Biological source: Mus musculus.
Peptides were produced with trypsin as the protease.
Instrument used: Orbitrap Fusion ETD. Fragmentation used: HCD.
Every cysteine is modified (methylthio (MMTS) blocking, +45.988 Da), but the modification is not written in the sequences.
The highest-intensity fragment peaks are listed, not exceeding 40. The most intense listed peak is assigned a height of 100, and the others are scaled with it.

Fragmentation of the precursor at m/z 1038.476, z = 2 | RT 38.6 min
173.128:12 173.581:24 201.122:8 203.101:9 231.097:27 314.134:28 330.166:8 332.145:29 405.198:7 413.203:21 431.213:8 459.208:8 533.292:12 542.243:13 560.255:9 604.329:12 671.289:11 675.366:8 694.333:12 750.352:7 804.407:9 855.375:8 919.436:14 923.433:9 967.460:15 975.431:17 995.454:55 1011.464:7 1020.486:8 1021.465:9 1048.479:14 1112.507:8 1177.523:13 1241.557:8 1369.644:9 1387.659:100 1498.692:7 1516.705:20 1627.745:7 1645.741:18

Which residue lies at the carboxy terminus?
The residue is lysine (K).

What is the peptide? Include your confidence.
TETVEEPLEEDEAAKEEK - almost certain

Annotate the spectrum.
173.128,internal TV-CO
201.122,internal TV
203.101,a2
231.097,b2
314.134,b3-H2O
330.166,internal ETV
332.145,b3
405.198,y3
413.203,b4-H2O
431.213,b4
459.208,internal ETVE
533.292,y4
542.243,b5-H2O
560.255,b5
604.329,y5
671.289,b6-H2O
675.366,y6
694.333,y12(2+)
804.407,y7
919.436,y8
923.433,y16(2+)
1048.479,y9
1177.523,y10
1369.644,y12-H2O
1387.659,y12
1498.692,y13-H2O
1516.705,y13
1627.745,y14-H2O
1645.741,y14